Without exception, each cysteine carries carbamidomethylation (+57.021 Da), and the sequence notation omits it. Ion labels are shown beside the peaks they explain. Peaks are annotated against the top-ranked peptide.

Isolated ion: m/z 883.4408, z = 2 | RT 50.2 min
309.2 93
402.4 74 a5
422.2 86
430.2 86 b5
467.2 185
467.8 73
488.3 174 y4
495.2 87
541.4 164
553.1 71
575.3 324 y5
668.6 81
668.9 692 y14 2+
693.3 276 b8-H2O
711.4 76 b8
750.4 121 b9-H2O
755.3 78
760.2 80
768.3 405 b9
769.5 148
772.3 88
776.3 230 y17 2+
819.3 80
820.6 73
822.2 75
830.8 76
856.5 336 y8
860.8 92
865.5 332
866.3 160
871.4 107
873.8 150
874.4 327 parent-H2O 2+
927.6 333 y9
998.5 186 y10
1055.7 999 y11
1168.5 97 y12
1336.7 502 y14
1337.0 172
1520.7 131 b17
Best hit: VDGSAPAIGAASGHSLEAR (high, 99%)
Mass error: -4.8 ppm; Share of listed intensity explained: 68%; Cleavages seen: 10 of 18; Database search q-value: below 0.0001; From protein: LOV domain-containing protein (AB1Y20_009768, A0AB34K2J2); Taxon: Prymnesium parvum; Observed mass: 1764.867 Da; Stretches of unproven order: V1-D2, G3-A5, P6-A7, S12-H14, L16-E17, A18-R19

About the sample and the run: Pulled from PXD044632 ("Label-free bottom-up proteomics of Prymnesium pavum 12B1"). The sample derives from Prymnesium parvum. Sample details: strain: 12B1; material: lyophilized cell pellet; extract: tryptic peptides (urea/SDS lysate). Peptides were generated by digestion with trypsin. The mass spectrometer used was Orbitrap Fusion, with CID as the fragmentation method. Expect fragment mass errors of up to 0.5 m/z.